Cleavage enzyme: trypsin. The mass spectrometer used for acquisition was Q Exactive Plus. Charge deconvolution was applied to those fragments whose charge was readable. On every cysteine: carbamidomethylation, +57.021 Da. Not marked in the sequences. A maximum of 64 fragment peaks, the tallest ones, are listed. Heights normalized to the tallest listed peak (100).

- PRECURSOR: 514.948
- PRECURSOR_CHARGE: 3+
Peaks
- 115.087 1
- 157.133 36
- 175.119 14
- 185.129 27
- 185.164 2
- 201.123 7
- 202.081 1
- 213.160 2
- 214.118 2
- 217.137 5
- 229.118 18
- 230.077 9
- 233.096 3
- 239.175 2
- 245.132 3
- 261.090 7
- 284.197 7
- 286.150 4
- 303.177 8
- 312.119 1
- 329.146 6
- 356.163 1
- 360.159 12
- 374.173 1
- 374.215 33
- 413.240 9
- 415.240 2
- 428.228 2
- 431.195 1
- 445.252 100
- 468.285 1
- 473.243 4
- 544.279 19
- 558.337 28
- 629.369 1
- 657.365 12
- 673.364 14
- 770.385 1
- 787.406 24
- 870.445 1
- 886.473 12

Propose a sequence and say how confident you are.
1) ALVEMIVNDLAAQR | high, 99%

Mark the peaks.
175.119: y1 +R, 303.177: y2 +Q, 374.215: y3 +A, 445.252: y4 +A, 558.337: y5 +L, 673.364: y6 +D, 787.406: y7 +N, 886.473: y8 +V, 185.129: b2 +AL, 284.197: b3 +V, 413.240: b4 +E, 544.279: b5 +M, 657.365: b6 +I, 286.150: y2-NH3, 428.228: y4-NH3, 770.385: y7-NH3, 157.133: a2, 629.369: a6, 185.164: LV-CO internal, 201.123: VE-CO internal, 202.081: ND-CO internal, 213.160: LV internal, 214.118: VN internal, 217.137: MI-CO internal, 229.118: VE internal, 230.077: ND internal, 233.096: EM-CO internal, 245.132: MI internal, 261.090: EM internal, 329.146: VND internal, 356.163: EMI-H2O internal, 360.159: VEM internal, 374.173: EMI internal, 473.243: LVEM internal

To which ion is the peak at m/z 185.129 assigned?
The peak at m/z 185.129 comes from b2, that is, the first 2 residues (AL), charge 1+.

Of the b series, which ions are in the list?
b2, b3, b4, b5 and b6.